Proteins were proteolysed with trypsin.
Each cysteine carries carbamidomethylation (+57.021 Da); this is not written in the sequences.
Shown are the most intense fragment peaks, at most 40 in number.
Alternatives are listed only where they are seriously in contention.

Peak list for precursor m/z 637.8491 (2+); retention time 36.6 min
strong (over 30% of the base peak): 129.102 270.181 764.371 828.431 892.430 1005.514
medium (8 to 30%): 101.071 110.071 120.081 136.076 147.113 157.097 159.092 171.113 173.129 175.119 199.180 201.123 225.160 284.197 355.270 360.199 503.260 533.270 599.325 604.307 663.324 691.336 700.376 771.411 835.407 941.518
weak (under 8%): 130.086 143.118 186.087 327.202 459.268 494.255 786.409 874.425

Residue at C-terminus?
R (arginine).

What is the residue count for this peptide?
A total of 13 residues.

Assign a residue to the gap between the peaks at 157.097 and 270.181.
The distance between the peaks is 113.084, which fits the residue mass of leucine or isoleucine (L/I), 113.084.

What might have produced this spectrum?
* VGILGATGM(ox)VGQR (0.99)

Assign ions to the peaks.
892.430 y9+, 270.181 b3+, 828.431 y9-CH4SO+, 129.102 a2+, 764.371 y7+, 1005.514 y10+, 663.324 y6+, 175.119 y1+, 835.407 y8+, 941.518 y10-CH4SO+, 503.260 y10++, 171.113 GI internal, 700.376 y7-CH4SO+, 771.411 y8-CH4SO+, 360.199 y3+, 101.071 imm(Q), 599.325 y6-CH4SO+, 157.097 b2+, 284.197 GIL internal, 143.118 GI-CO internal, 874.425 y9-H2O+, 186.087 GQ internal, 494.255 y10-H2O++, 459.268 y4+

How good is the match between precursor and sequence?
Using the theoretical m/z of 637.8479, one obtains an error of +1.9 ppm.

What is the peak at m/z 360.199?
The peak at m/z 360.199 belongs to y3+, i.e. the last 3 residues (GQR), charge 1+.

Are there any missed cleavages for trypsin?
Zero.